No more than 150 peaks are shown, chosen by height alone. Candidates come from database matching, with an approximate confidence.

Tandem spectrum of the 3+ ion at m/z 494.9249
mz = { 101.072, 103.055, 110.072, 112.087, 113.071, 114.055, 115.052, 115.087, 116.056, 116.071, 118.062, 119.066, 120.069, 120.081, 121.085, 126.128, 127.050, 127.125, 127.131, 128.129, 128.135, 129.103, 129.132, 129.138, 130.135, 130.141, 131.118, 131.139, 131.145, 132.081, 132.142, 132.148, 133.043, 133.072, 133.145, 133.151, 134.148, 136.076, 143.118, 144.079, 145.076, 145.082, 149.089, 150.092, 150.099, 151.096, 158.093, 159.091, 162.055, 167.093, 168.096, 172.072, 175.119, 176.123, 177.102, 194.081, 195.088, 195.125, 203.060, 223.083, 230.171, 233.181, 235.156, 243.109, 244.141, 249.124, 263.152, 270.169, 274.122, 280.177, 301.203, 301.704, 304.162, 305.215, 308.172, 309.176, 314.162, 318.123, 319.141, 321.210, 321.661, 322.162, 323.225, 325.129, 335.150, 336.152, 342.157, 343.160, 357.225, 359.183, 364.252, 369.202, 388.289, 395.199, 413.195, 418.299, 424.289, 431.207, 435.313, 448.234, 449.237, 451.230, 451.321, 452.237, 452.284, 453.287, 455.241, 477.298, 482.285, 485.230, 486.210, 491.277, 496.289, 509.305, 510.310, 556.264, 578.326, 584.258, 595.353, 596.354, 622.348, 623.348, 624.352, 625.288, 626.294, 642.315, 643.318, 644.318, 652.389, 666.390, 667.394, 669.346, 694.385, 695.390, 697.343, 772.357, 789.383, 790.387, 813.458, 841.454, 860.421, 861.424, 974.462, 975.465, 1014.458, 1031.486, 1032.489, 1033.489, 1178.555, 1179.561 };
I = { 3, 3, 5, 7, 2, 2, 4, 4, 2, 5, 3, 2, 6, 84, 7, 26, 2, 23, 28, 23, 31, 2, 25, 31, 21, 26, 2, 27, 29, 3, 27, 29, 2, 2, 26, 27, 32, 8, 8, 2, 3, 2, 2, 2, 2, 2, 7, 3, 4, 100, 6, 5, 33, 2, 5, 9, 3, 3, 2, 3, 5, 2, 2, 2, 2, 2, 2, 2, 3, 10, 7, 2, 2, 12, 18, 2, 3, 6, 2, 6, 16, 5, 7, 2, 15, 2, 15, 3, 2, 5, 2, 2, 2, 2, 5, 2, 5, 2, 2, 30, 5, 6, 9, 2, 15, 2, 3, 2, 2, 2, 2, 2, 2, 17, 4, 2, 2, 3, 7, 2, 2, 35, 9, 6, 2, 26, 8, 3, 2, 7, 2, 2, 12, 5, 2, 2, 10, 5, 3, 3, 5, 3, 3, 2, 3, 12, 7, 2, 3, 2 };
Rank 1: [+304.2071]-FGNAFH[+57.0215]LC[+57.0215]R
ID confidence: 90%
Lower-ranked matches: none
Modified residues: a TMTpro tag on the N-terminus, carbamidomethylation on H6 and carbamidomethylation on C8 | Elemental formula: C60[13C]7H100N18[15N]2O16S | Monoisotopic mass: 1481.7522 Da | Explained intensity: 75% | Bonds covered: 8 of 8 | Taxon: Homo sapiens
Annotation: 110.07 -> H immonium, 112.09 -> R-NH3 immonium, 120.08 -> F immonium, 121.09 -> F immonium+i, 126.13 -> reporter ion, 127.13 -> reporter ion, 127.13 -> reporter ion, 128.13 -> reporter ion, 128.14 -> reporter ion, 129.13 -> reporter ion, 129.14 -> reporter ion, 130.14 -> reporter ion, 130.14 -> reporter ion, 131.14 -> reporter ion, 131.15 -> reporter ion, 132.14 -> reporter ion, 132.15 -> reporter ion, 133.04 -> C(cam) immonium, 133.15 -> reporter ion, 133.15 -> reporter ion, 134.15 -> reporter ion, 144.08 -> int(GN-CO), 158.09 -> y1-NH3, 172.07 -> int(GN), 175.12 -> y1, 176.12 -> y1+i, 243.11 -> int(GNA), 274.12 -> int(LC[+57.0215]), 280.18 -> int(H[+57.0215]L-CO), 305.22 -> whole tag, 308.17 -> int(H[+57.0215]L), 309.18 -> int(H[+57.0215]L)+i, 314.16 -> int(FH[+57.0215]-CO), 318.12 -> y2-NH3, 321.66 -> y4^2, 322.16 -> y4^2+i, 335.15 -> y2, 336.15 -> y2+i, 342.16 -> int(FH[+57.0215]), 343.16 -> int(FH[+57.0215])+i, 395.20 -> y5^2, 413.20 -> int(AFH[+57.0215]), 424.29 -> a1, 431.21 -> y3-NH3, 448.23 -> y3, 449.24 -> y3+i, 452.28 -> b1, 453.29 -> b1+i, 455.24 -> int(FH[+57.0215]L), 509.31 -> b2, 510.31 -> b2+i, 595.35 -> a3, 596.35 -> a3+i, 623.35 -> b3, 624.35 -> b3+i, 625.29 -> y4-NH3, 626.29 -> y4-NH3+i, 642.32 -> y4, 643.32 -> y4+i, 644.32 -> y4+2i, 666.39 -> a4, 667.39 -> a4+i, 694.39 -> b4, 695.39 -> b4+i, 772.36 -> y5-NH3, 789.38 -> y5, 790.39 -> y5+i, 813.46 -> a5, 841.45 -> b5, 860.42 -> y6, 861.42 -> y6+i, 974.46 -> y7, 975.47 -> y7+i, 1014.46 -> y8-NH3, 1031.49 -> y8, 1032.49 -> y8+i, 1033.49 -> y8+2i

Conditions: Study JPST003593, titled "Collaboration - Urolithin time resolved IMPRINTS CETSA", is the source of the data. Biological source: Homo sapiens. Time-resolved IMPRINTS-CETSA was used to profile changes in protein thermal stability and abundance in HEK293 cells treated with urolithin. Cells from three biological replicates treated with DMSO or urolithin for 30 min, 2 h, 6 h and 12 h were heated and multiplexed with TMT16 labels, and each multiplex was fractionated before LC-MS. The sample: strain: HEK293; material: cells; fraction: 18. Proteolysis was carried out with trypsin. Instrument and fragmentation method: Q Exactive, HCD.